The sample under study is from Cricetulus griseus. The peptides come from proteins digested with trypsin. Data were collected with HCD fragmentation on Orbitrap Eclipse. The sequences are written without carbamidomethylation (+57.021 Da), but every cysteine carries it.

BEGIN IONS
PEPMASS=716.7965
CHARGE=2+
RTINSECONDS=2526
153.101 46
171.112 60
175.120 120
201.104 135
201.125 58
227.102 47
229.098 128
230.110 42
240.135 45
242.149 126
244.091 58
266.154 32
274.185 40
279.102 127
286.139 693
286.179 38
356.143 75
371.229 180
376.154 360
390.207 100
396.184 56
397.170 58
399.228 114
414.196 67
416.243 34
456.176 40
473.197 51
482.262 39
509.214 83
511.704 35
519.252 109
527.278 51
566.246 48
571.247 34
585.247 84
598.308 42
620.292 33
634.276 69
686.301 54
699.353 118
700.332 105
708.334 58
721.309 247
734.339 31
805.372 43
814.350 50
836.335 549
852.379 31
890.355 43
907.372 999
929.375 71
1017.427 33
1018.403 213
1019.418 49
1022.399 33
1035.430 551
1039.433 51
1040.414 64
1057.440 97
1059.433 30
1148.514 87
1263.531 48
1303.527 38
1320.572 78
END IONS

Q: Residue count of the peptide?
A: 12 amino acid residues.

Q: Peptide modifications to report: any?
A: No reportable modification.

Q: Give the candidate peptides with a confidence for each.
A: PEETQTQDQPME
Confidence: 0.99

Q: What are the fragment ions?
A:
b2	227.102
y2	279.102
b3	356.143
y3	376.154
b5	585.247
b6	686.301
b7	814.350
b8	929.375
b9-H2O	1039.433
b9-NH3	1040.414
b9	1057.440
y9-H2O	1059.433